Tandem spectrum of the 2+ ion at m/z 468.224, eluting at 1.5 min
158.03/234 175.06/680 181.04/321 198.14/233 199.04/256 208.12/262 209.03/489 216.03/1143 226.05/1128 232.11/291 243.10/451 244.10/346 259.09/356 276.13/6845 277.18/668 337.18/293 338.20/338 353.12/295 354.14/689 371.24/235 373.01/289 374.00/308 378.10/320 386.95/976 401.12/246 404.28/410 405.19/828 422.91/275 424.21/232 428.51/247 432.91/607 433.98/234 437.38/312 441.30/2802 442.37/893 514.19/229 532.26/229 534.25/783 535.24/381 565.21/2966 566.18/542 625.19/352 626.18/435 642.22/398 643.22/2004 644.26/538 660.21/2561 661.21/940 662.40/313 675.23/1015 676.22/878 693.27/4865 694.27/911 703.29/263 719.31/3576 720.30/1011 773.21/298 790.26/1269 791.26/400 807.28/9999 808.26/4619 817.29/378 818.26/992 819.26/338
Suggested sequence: KNQC[Carbamidomethyl]ETR (0.99)
PTMs: carbamidomethylation on C4
Calculated monoisotopic mass: 934.4291 Da
Bond coverage: 6 of 6
Organism: Homo sapiens
Residues the ladder does not order: none
Peaks accounted for:
158.03/234 [y1-NH3] 175.06/680 [y1] 181.04/321 [?] 198.14/233 [?] 199.04/256 [?] 208.12/262 [?] 209.03/489 [?] 216.03/1143 [?] 226.05/1128 [b2-NH3] 232.11/291 [?] 243.10/451 [b2] 244.10/346 [?] 259.09/356 [y2-NH3] 276.13/6845 [y2] 277.18/668 [?] 337.18/293 [?] 338.20/338 [?] 353.12/295 [b3-H2O] 354.14/689 [b3-NH3] 371.24/235 [b3] 373.01/289 [?] 374.00/308 [?] 378.10/320 [?] 386.95/976 [?] 401.12/246 [?] 404.28/410 [?] 405.19/828 [y3] 422.91/275 [?] 424.21/232 [?] 428.51/247 [?] 432.91/607 [?] 433.98/234 [?] 437.38/312 [?] 441.30/2802 [?] 442.37/893 [?] 514.19/229 [b4-NH3] 532.26/229 [?] 534.25/783 [?] 535.24/381 [?] 565.21/2966 [y4] 566.18/542 [y4 M+1] 625.19/352 [?] 626.18/435 [?] 642.22/398 [b5-H2O] 643.22/2004 [b5-NH3] 644.26/538 [b5-NH3 M+1] 660.21/2561 [b5] 661.21/940 [b5 M+1] 662.40/313 [?] 675.23/1015 [y5-H2O] 676.22/878 [?] 693.27/4865 [y5] 694.27/911 [y5 M+1] 703.29/263 [?] 719.31/3576 [?] 720.30/1011 [?] 773.21/298 [?] 790.26/1269 [y6-NH3] 791.26/400 [y6-NH3 M+1] 807.28/9999 [y6] 808.26/4619 [y6 M+1] 817.29/378 [?] 818.26/992 [?] 819.26/338 [?]

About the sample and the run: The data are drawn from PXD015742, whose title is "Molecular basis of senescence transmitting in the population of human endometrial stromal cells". In terms of species, the sample is from Homo sapiens. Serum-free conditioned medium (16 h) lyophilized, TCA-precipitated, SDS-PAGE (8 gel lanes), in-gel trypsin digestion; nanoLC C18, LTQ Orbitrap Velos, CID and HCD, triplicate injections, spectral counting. Recorded for this sample: strain: endometrial stromal cells from menstrual blood; material: conditioned medium (secretome); treatment: sublethal H2O2 oxidative stress (senescent); time: 7 days after oxidative stress; medium: serum-free DMEM/F12, 16 h conditioning. Digestion of the proteins employed trypsin. Spectra were acquired on LTQ Orbitrap Velos. The fragment scans are low resolution (about ±0.5 m/z).